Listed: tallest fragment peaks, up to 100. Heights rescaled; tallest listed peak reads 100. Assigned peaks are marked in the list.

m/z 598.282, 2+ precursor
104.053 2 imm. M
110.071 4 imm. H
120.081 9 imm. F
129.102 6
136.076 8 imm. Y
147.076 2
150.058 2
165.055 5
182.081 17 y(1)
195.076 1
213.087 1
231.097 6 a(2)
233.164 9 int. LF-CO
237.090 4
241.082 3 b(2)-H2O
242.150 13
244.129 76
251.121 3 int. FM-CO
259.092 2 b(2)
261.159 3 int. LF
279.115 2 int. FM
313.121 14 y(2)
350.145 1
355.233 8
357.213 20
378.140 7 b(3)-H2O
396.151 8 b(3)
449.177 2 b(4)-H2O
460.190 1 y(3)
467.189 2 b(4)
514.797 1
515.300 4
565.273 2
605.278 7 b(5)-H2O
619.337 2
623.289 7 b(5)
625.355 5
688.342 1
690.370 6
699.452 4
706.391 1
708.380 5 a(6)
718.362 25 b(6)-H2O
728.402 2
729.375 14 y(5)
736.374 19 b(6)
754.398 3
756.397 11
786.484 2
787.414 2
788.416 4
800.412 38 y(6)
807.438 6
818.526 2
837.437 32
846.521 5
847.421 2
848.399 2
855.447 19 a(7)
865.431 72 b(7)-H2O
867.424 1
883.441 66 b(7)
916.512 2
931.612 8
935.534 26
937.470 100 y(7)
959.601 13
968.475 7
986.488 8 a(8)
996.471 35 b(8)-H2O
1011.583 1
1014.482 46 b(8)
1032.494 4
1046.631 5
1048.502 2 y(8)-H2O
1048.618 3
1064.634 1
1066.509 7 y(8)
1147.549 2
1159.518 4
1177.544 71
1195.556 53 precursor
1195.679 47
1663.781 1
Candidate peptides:
#1 EEHARLFMY, probability 99%
Mods: none; Chemical formula: C54H78N14O15S; Calculated mass: 1194.5492 Da; Explained intensity: 59%; Backbone bonds with an ion: 8 of 8; Species: Homo sapiens; Order not shown by the fragments: none

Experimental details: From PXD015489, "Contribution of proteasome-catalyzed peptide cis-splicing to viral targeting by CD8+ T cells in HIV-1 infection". The sample analysed here came from Homo sapiens. Conditions of this sample: strain: C8166; material: T cell line cells; treatment: uninfected; extract: HLA class I-bound peptides (W6/32 immunoprecipitation). Protease treatment was omitted before the peptides were measured. Run on Orbitrap Fusion Lumos.